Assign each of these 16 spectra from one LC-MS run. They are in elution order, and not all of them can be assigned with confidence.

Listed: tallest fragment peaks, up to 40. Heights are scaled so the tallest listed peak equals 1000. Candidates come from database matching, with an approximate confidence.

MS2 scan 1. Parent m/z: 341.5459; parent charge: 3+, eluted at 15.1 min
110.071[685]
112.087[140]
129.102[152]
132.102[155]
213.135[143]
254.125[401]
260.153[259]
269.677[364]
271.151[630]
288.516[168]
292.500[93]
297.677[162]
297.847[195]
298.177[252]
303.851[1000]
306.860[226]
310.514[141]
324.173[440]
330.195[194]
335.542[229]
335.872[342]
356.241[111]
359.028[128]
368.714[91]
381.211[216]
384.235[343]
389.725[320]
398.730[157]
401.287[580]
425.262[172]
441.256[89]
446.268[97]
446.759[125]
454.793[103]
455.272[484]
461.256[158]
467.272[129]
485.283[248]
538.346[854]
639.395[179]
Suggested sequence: NRLTHRLL
Conf.: 0.99
Mods: none | Formula: C44H79N17O11 | Precursor mass error: +1.3 ppm | Protein's organism: Homo sapiens
Ion assignments: 110.071 imm. H | 112.087 imm. R-NH3 | 132.102 y1 | 254.125 b2-NH3 | 269.677 y4(2+) | 271.151 b2 | 335.542 prec-H2O(3+) | 335.872 prec-NH3(3+) | 356.241 a3 | 381.211 b6-NH3(2+) | 384.235 b3 | 389.725 b6(2+) | 401.287 y3 | 446.268 b7(2+) | 454.793 y7(2+) | 467.272 b4-H2O | 485.283 b4 | 538.346 y4 | 639.395 y5

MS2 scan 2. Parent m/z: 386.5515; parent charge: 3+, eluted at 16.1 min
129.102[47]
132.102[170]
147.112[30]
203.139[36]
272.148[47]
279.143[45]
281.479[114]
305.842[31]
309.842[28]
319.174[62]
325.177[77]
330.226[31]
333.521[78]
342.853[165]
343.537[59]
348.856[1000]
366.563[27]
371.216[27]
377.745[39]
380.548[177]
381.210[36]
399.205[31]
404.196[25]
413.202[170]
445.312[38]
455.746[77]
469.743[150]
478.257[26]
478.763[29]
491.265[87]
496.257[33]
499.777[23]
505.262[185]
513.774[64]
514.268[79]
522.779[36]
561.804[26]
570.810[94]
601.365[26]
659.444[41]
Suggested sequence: ERRDRELAL
Conf.: 0.90
Mods: none | Formula: C47H84N18O16 | Precursor mass error: +1.2 ppm | Protein's organism: Homo sapiens
Ion assignments: 132.102 y1 | 203.139 y2 | 279.143 b4(2+) | 343.537 y8(3+) | 380.548 prec-H2O(3+) | 413.202 b6-NH3(2+) | 469.743 b7-NH3(2+) | 478.257 b7(2+) | 478.763 b7(2+) 13C | 505.262 b8-NH3(2+) | 513.774 b8(2+) | 601.365 y5

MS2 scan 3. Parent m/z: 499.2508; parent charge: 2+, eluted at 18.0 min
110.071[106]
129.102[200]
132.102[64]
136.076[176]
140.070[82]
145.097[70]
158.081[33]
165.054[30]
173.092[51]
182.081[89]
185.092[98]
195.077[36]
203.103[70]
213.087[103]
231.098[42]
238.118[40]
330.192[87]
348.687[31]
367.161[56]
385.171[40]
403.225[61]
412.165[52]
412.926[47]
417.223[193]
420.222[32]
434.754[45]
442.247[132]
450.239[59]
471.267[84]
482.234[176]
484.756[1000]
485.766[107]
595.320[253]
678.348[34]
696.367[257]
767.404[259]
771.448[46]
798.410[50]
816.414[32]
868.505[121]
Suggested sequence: ETATLRSGY
Conf.: 0.99
Mods: none | Formula: C42H68N12O16 | Precursor mass error: -0.6 ppm | Protein's organism: Homo sapiens
Ion assignments: 136.076 imm. Y | 182.081 y1 | 203.103 a2 | 213.087 b2-H2O | 231.098 b2 | 348.687 y6(2+) | 385.171 b4-H2O | 482.234 y4 | 595.320 y5 | 696.367 y6 | 767.404 y7 | 798.410 b8-H2O | 816.414 b8

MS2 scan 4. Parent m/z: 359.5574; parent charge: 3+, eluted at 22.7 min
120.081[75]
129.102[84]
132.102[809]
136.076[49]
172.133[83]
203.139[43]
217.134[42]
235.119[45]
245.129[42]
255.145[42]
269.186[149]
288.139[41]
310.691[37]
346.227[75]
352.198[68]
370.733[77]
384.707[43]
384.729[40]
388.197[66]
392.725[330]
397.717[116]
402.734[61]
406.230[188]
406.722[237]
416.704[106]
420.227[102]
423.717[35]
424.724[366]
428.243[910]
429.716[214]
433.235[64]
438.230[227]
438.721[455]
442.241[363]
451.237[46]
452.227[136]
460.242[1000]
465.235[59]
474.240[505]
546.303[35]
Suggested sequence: RVKEVLPHV
Conf.: 0.45
Ion assignments: 120.081 b2-NH3(2+) | 255.145 y2 | 352.198 y3 | 402.734 y7-NH3(2+)

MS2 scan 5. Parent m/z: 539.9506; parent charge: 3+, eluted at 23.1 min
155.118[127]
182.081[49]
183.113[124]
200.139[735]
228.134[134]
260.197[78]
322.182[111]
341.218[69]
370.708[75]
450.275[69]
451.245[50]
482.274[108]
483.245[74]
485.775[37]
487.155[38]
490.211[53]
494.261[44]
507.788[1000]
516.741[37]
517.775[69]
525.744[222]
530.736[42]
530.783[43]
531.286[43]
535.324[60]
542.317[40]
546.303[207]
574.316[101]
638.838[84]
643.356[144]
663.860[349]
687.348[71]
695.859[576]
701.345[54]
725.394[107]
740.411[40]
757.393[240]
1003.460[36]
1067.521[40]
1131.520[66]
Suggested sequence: NINEIRQM(ox)SGAQIK
Conf.: 0.90
Mods: oxidation on M8 | Formula: C66H116N22O23S | Precursor mass error: -0.3 ppm | Protein's organism: Homo sapiens
Ion assignments: 200.139 a2 | 228.134 b2 | 260.197 y2 | 370.708 b6(2+) | 485.775 y9-CH4SO(2+) | 517.775 y9(2+) | 542.317 y10-CH4SO(2+) | 574.316 y10(2+) | 638.838 y11(2+) | 663.860 y12-CH4SO(2+) | 687.348 y12-NH3(2+) | 695.859 y12(2+) | 740.411 b6
Further peaks fit a co-eluting peptide: RIFEPPPPK (2+, m/z 540.81): 341.218 y3 | 535.324 y5 | 546.303 b4 | 643.356 b5

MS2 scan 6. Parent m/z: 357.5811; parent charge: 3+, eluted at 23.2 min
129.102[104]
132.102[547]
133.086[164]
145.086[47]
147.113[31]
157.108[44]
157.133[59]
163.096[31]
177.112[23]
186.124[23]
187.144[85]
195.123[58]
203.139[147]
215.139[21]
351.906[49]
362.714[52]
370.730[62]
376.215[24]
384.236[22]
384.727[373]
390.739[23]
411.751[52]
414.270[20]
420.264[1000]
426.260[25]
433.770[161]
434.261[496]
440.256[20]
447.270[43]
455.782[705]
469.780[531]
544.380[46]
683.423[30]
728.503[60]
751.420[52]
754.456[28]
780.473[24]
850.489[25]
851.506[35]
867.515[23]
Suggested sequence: KTIAIGKVLK
Conf.: 0.90
Mods: none | Formula: C50H95N13O12 | Precursor mass error: -0.8 ppm
Ion assignments: 129.102 y1-H2O | 147.113 y1 | 351.906 prec-NH3(3+) | 414.270 b4 | 544.380 y5 | 728.503 y7

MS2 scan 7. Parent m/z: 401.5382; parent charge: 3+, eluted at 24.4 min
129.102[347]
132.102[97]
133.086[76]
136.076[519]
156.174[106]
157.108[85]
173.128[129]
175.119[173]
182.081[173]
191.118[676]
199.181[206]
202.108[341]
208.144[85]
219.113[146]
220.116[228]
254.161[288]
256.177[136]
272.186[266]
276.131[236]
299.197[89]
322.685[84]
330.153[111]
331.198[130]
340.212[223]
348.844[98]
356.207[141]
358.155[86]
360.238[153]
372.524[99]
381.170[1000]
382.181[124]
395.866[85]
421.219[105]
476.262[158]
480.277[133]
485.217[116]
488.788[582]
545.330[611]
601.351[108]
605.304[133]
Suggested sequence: RVYGELM(ox)RY
Conf.: 0.99
Mods: oxidation on M7 | Formula: C53H83N15O15S | Precursor mass error: +1.2 ppm | Protein's organism: Homo sapiens
Ion assignments: 136.076 imm. Y | 182.081 y1 | 256.177 b2 | 395.866 prec-NH3(3+) | 421.219 y3-CH4SO | 476.262 b4 | 485.217 y3 | 605.304 b5

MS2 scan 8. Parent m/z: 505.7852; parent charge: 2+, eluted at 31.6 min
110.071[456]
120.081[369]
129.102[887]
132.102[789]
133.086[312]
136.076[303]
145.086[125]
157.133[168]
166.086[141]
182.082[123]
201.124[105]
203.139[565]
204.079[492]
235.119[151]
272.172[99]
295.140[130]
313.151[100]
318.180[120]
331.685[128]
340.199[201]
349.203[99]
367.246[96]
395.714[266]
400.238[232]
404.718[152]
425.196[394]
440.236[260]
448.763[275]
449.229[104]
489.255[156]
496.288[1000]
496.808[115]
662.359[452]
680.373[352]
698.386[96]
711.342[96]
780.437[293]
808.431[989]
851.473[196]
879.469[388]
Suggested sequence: RPLEPSQAL
Conf.: 0.99
Mods: none | Formula: C44H75N13O14 | Precursor mass error: +0.2 ppm | Protein's organism: Homo sapiens
Ion assignments: 132.102 y1 | 203.139 y2 | 295.140 PSQ-H2O internal | 313.151 PSQ internal | 331.685 b6-H2O(2+) | 367.246 b3 | 395.714 b7-H2O(2+) | 404.718 b7(2+) | 440.236 b8(2+) | 496.288 b4 | 662.359 b6-H2O | 680.373 b6 | 780.437 a7 | 808.431 b7 | 851.473 a8 | 879.469 b8

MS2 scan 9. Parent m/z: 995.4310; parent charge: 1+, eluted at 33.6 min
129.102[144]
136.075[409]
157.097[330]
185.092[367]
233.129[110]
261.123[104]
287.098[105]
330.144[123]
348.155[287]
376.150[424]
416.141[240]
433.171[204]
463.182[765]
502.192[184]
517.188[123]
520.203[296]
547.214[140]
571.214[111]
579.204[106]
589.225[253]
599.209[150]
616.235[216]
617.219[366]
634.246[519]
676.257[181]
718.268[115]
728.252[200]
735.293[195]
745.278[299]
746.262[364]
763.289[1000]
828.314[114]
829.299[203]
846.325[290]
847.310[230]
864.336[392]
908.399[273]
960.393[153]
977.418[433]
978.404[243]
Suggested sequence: SPYDGNETL
Conf.: 0.99
Mods: none | Formula: C42H62N10O18 | Precursor mass error: -0.6 ppm | Protein's organism: Homo sapiens
Ion assignments: 136.075 imm. Y | 157.097 a2 | 185.092 b2 | 233.129 PY-CO internal | 261.123 PY internal | 287.098 DGN internal | 348.155 b3 | 376.150 PYD internal | 416.141 DGNE internal | 433.171 PYDG internal | 463.182 b4 | 502.192 b5-H2O | 520.203 b5 | 547.214 PYDGN internal | 616.235 b6-H2O | 617.219 b6-NH3 | 634.246 b6 | 676.257 PYDGNE internal | 735.293 a7 | 745.278 b7-H2O | 746.262 b7-NH3 | 763.289 b7 | 846.325 b8-H2O | 847.310 b8-NH3 | 864.336 b8 | 908.399 y8 | 977.418 prec-H2O | 978.404 prec-NH3

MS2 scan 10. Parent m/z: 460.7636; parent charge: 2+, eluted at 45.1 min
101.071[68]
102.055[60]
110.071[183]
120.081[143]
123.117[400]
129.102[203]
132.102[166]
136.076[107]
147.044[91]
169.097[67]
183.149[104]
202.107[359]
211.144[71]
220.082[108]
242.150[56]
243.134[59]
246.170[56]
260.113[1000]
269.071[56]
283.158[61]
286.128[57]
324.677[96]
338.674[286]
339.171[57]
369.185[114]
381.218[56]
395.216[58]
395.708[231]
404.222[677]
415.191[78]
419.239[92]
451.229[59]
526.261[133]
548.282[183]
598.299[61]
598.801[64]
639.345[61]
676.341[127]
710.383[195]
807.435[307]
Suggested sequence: LPAIHEQL
Conf.: 0.99
Mods: none | Formula: C42H69N11O12 | Precursor mass error: -0.1 ppm | Protein's organism: Homo sapiens
Ion assignments: 101.071 imm. Q | 102.055 imm. E | 110.071 imm. H | 132.102 y1 | 183.149 a2 | 211.144 b2 | 242.150 y2-H2O | 243.134 y2-NH3 | 395.216 b7(2+) | 395.708 y7-NH3(2+) | 404.222 y7(2+) | 419.239 PAIH internal | 451.229 AIHE internal | 526.261 y4 | 548.282 PAIHE internal | 639.345 y5 | 676.341 PAIHEQ internal | 710.383 y6 | 807.435 y7

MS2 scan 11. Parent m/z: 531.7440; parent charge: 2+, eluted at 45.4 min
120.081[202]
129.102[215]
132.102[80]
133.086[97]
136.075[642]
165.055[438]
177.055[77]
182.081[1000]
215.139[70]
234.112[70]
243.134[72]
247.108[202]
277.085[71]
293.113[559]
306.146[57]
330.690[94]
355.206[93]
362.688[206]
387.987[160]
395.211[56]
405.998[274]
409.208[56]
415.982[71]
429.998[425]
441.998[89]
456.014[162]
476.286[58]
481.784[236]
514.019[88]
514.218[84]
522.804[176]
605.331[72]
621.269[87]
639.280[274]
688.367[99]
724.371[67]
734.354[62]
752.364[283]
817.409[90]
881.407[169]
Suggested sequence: M(ox)EKSFLEY
Conf.: 0.99
Mods: oxidation on M1 | Formula: C48H71N9O16S | Precursor mass error: -0.5 ppm | Protein's organism: Homo sapiens
Ion assignments: 120.081 imm. F | 136.075 imm. Y | 182.081 y1 | 215.139 LE-CO internal | 243.134 LE internal | 277.085 b2 | 293.113 y2-H2O | 476.286 KSFL internal | 621.269 b5-H2O | 639.280 b5 | 688.367 b6-CH4SO | 724.371 a6 | 734.354 b6-H2O | 752.364 b6 | 817.409 b7-CH4SO | 881.407 b7

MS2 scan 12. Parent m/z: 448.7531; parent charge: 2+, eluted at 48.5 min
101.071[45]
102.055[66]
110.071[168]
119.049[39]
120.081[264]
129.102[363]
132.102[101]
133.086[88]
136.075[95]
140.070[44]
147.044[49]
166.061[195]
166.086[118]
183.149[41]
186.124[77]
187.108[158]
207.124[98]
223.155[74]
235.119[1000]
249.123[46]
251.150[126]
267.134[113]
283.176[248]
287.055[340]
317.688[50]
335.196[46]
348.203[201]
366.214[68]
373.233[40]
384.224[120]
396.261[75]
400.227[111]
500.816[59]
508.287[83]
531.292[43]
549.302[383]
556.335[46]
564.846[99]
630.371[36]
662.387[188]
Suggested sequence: PHLPGKTF
Conf.: 0.99
Mods: none | Formula: C43H65N11O10 | Precursor mass error: +0.1 ppm | Protein's organism: Homo sapiens
Ion assignments: 110.071 imm. H | 120.081 imm. F | 166.086 y1 | 186.124 GK internal | 207.124 a2 | 223.155 HL-CO internal | 235.119 b2 | 249.123 y2-H2O | 251.150 HL internal | 267.134 y2 | 283.176 PGK internal | 348.203 b3 | 366.214 b7(2+) | 384.224 PGKT internal | 396.261 LPGK internal | 400.227 y7(2+) | 531.292 y5-H2O | 549.302 y5 | 630.371 b6 | 662.387 y6

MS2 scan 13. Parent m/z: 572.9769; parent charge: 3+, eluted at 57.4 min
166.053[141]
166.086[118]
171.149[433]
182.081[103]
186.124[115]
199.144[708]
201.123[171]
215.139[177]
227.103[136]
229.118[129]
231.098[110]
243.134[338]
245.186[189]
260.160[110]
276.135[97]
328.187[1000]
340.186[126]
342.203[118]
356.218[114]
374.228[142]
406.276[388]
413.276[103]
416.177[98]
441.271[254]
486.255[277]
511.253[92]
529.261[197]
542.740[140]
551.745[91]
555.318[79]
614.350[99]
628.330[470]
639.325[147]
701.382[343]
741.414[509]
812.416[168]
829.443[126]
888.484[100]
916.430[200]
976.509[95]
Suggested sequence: DDGKIVIFQSKPEIQ
Conf.: 0.99
Mods: none | Formula: C77H125N19O25 | Precursor mass error: -0.3 ppm | Protein's organism: Homo sapiens
Ion assignments: 243.134 y2-NH3 | 260.160 y2 | 340.186 PEI internal | 416.177 b4 | 486.255 y4 | 511.253 b5-H2O | 529.261 b5 | 614.350 y5 | 628.330 b6 | 701.382 y6 | 741.414 b7 | 812.416 y7-NH3 | 829.443 y7 | 888.484 b8 | 976.509 y8

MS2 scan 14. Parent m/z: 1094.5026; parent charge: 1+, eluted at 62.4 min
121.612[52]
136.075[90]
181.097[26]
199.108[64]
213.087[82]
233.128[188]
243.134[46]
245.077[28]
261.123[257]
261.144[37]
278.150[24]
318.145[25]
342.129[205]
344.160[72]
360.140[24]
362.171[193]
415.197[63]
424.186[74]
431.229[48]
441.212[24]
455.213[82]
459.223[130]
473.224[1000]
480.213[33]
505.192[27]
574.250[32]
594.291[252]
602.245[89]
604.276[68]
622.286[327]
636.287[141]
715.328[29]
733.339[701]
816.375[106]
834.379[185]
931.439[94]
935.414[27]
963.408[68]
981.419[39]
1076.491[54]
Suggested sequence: YPTPYPDEL
Conf.: 0.99
Mods: none | Formula: C52H71N9O17 | Precursor mass error: -1.3 ppm | Protein's organism: Homo sapiens
Ion assignments: 136.075 imm. Y | 181.097 PT-H2O internal | 199.108 PT internal | 213.087 PD internal | 233.128 a2 | 243.134 y2-H2O | 245.077 DE internal | 261.123 b2 | 261.144 y2 | 342.129 PDE internal | 362.171 b3 | 431.229 a4 | 441.212 b4-H2O | 455.213 y4-H2O | 459.223 b4 | 473.224 y4 | 505.192 YPDE internal | 594.291 a5 | 602.245 PYPDE internal | 604.276 b5-H2O | 622.286 b5 | 636.287 y5 | 715.328 y6-H2O | 733.339 y6 | 816.375 y7-H2O | 931.439 y8 | 935.414 a8 | 963.408 b8 | 1076.491 prec-H2O

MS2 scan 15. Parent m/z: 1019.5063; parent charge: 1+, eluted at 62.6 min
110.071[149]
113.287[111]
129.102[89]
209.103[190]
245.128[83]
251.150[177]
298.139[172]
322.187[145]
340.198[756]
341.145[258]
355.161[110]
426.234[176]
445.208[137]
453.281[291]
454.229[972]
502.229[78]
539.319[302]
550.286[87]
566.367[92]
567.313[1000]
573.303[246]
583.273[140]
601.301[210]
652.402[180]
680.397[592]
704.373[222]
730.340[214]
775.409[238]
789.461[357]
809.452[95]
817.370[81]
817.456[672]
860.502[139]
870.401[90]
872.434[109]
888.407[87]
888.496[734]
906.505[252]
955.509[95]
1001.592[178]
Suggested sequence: FPAEGVESAL
Conf.: 0.90
Mods: none | Formula: C46H70N10O16 | Precursor mass error: +1.9 ppm | Protein's organism: Homo sapiens
Ion assignments: 245.128 b2 | 445.208 b4 | 502.229 b5 | 573.303 a6 | 601.301 b6 | 730.340 b7 | 817.370 b8 | 870.401 b9-H2O | 872.434 y9 | 888.407 b9

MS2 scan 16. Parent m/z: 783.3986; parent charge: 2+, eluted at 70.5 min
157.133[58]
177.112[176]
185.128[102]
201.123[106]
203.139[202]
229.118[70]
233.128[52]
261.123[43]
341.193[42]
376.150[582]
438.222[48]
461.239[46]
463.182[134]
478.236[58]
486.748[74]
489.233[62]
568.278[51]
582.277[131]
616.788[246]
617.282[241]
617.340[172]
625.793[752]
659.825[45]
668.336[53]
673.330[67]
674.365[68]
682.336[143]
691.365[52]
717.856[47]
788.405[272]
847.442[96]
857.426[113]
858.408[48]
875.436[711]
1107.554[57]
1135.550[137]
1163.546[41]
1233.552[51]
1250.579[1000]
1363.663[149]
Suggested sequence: SPRYLGNSPYDIAL
Conf.: 0.99
Mods: none | Formula: C71H108N18O22 | Precursor mass error: -3.8 ppm | Protein's organism: Homo sapiens
Ion assignments: 185.128 y2-H2O | 201.123 DI-CO internal | 203.139 y2 | 229.118 DI internal | 233.128 PY-CO internal | 261.123 PY internal | 341.193 b3 | 376.150 PYD internal | 438.222 b8(2+) | 463.182 SPYD internal | 478.236 b9-NH3(2+) | 486.748 b9(2+) | 489.233 PYDI internal | 568.278 b10(2+) | 616.788 b11-H2O(2+) | 617.282 b11-NH3(2+) | 617.340 b5 | 625.793 b11(2+) | 673.330 b12-H2O(2+) | 674.365 b6 | 682.336 b12(2+) | 691.365 y6 | 717.856 b13(2+) | 788.405 b7 | 847.442 a8 | 857.426 b8-H2O | 858.408 b8-NH3 | 875.436 b8 | 1107.554 a10 | 1135.550 b10 | 1233.552 b11-NH3 | 1250.579 b11 | 1363.663 b12

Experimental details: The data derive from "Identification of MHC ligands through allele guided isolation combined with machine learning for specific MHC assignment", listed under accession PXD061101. Sample origin: Homo sapiens. The sample: strain: LP-1; material: cell line MHC class I immunopeptides; extract: 35% acetonitrile C18 elution. Enzyme: none (no digestion step). Spectra were acquired by HCD fragmentation; the instrument was Q Exactive.